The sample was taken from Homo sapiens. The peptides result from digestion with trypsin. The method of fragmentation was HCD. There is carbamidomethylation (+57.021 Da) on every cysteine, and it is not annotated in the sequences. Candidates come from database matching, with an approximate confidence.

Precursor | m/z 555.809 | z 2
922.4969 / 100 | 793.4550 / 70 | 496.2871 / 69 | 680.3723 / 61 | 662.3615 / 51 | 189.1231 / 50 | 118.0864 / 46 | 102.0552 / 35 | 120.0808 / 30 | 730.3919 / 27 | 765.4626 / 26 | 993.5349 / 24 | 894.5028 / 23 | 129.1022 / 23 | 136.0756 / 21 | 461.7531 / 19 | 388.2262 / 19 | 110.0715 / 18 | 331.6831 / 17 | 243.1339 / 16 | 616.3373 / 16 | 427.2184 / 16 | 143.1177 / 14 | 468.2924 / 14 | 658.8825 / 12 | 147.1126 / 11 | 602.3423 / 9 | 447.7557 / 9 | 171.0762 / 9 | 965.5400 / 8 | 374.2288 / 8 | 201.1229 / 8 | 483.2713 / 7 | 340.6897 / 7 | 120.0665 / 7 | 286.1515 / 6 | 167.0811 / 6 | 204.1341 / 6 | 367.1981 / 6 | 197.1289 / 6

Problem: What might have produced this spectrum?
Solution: REPLPSLEAV
Assignment confidence: very strong

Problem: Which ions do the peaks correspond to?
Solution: 102.0552 = imm(E), 118.0864 = y(1), 189.1231 = y(2), 201.1229 = internal SL, 243.1339 = internal LE, 286.1515 = b(2), 331.6831 = b(6)-H2O^2+, 340.6897 = b(6)^2+, 388.2262 = b(7)-H2O^2+, 427.2184 = internal PSLE, 461.7531 = b(8)^2+, 468.2924 = a(4), 496.2871 = b(4), 662.3615 = b(6)-H2O, 680.3723 = b(6), 765.4626 = a(7), 793.4550 = b(7), 894.5028 = a(8), 922.4969 = b(8), 965.5400 = a(9), 993.5349 = b(9)

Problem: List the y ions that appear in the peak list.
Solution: y1 and y2.

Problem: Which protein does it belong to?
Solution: Syntaxin-binding protein 1 (STXBP1, P61764), residues 65 to 74.